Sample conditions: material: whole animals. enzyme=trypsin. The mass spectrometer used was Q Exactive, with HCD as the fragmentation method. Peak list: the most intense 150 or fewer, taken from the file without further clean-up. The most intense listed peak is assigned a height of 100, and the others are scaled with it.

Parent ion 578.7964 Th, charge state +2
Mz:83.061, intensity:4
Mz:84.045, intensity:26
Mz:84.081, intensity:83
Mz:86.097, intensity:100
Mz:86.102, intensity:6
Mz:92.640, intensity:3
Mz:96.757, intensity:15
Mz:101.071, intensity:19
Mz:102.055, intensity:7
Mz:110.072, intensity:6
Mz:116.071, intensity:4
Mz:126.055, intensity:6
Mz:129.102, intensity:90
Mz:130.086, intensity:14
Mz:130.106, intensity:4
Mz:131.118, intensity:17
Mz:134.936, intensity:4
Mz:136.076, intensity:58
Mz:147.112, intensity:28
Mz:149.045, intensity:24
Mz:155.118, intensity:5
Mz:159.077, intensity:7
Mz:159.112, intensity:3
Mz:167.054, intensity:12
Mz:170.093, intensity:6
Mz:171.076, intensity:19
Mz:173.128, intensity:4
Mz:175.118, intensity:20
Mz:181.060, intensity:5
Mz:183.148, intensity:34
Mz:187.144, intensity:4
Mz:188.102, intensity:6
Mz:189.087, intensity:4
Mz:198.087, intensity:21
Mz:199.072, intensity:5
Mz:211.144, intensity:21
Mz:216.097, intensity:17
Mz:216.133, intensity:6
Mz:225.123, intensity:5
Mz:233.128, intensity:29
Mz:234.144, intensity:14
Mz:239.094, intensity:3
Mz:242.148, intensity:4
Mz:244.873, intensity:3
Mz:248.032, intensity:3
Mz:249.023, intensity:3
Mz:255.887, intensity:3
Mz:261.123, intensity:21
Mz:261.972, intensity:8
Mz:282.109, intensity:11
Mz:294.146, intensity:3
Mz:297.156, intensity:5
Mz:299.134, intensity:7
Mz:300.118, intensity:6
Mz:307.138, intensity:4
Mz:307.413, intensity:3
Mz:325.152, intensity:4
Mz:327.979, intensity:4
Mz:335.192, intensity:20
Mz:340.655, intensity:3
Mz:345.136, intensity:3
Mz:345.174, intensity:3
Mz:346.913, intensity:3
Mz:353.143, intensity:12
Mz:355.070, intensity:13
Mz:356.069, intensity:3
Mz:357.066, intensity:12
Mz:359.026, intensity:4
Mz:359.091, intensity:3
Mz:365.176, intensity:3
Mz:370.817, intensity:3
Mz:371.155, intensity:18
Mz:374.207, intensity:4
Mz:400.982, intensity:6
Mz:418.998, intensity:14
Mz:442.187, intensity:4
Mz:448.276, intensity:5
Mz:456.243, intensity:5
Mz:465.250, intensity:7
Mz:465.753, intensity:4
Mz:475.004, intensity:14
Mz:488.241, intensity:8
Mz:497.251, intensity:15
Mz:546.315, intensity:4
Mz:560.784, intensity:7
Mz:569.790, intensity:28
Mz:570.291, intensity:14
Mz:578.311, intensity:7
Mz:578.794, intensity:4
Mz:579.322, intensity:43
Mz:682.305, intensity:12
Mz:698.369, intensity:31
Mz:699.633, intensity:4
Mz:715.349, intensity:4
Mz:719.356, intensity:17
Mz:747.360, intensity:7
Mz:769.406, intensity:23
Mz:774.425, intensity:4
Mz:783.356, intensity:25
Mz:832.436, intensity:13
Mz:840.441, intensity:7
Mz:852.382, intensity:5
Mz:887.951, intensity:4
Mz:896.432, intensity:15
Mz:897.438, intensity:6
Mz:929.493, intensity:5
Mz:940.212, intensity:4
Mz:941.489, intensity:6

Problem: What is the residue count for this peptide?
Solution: The peptide has 11 residues.

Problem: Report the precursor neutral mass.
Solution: First m/z − 1.00728, then × 2: 1155.578 Da.

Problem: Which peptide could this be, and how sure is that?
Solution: QSTAASYLTSK
Est. probability: 99%

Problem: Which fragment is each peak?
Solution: 147.112 [y1]; 234.144 [y2]; 335.192 [y3]; 448.276 [y4]; 698.369 [y6]; 769.406 [y7]; 840.441 [y8]; 941.489 [y9]; 216.097 [b2]; 129.102 [y1-18]; 130.086 [y1-17]; 216.133 [y2-18]; 198.087 [b2-18]; 199.072 [b2-17]; 299.134 [b3-18]; 300.118 [b3-17]; 371.155 [b4-17]; 442.187 [b5-17]; 101.071 [a1]; 188.102 [a2]; 569.790 [prec-18(2+)]; 578.794 [prec(2+)]; 84.045 [immonium Q-17]; 84.081 [immonium K-17]; 86.097 [immonium L/I]; 136.076 [immonium Y]; 130.106 [y1-18 isotope]; 570.291 [prec-18(2+) isotope]

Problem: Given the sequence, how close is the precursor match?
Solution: Theory gives m/z 578.7959; the error is then +0.9 ppm.